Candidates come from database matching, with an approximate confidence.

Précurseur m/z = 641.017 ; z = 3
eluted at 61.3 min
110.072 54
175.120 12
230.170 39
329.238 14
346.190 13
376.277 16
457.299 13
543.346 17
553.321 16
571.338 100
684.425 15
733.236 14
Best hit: [+229.1629]-VAGNIVNDINEHLQR
Probability correct: 90%
Elemental formula: C79[13C]4H138N25[15N]O26 | Theoretical neutral mass: 1920.0380 Da | Explained intensity: 87% | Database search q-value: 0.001 | Organism: Danio rerio | Measured neutral mass: 1920.029 Da | Residues whose order the peaks leave open: A2-G3, V6-E11, H12-Q14
Ions assigned:
175.12: y1+ +R
553.32: y4+ +HLQ
329.24: b1+ +[+229.1629]-V
457.30: b3+ +AG
571.34: b4+ +N
684.43: b5+ +I
543.35: a4+
110.07: immonium H
230.17: tag ion

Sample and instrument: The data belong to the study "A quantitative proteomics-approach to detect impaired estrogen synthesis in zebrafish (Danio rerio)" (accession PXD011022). Species sampled: Danio rerio. Digestion: trypsin. The spectra were recorded on Q Exactive.